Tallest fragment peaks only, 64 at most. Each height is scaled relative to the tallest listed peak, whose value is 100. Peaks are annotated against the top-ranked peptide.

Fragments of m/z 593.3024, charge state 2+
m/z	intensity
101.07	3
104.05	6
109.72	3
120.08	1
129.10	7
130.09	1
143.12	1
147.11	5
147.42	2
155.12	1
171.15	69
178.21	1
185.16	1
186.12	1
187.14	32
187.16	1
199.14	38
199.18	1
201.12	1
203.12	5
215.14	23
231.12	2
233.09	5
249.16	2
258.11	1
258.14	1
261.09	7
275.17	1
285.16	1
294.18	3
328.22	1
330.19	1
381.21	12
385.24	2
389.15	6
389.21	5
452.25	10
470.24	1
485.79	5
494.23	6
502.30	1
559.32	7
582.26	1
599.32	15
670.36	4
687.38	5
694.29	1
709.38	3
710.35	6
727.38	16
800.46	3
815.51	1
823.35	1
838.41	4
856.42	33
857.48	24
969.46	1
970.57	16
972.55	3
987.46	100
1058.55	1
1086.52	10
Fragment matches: y8 at 987.46 | a2 at 171.15 | b2 at 199.14 | y7 at 856.42 | y6 at 727.38 | y5 at 599.32 | y3 at 381.21 | y4 at 452.25 | y9 at 1086.52 | y1-18 at 129.10 | internal ME at 261.09 | y6-17 at 710.35 | y8(2+) at 494.23 | imm. M at 104.05 | internal MEQ at 389.15 | y1 at 147.11 | internal VM-28 at 203.12 | internal ME-28 at 233.09 | y7-18 at 838.41 | imm. Q at 101.07 | y2 at 294.18 | internal VM at 231.12 | internal EQ at 258.11 | imm. F at 120.08 | b3 at 330.19 | y1-17 at 130.09
Peptide: VVMEQFASFK, probability 99%
Elemental formula: C55H84N12O15S
Monoisotopic mass: 1184.5900 Da
Error: +0.2 ppm
Matched intensity: 70%
Bond coverage: 9 of 9
Specificity: one end was not made by the enzyme
Order not fixed by the main ion series: none

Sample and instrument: Recorded for this sample: run type: standard; material: synthetic tryptic peptide pool. Precursors were fragmented using HCD; instrument: Orbitrap Fusion ETD. The sample consists of synthetic peptides.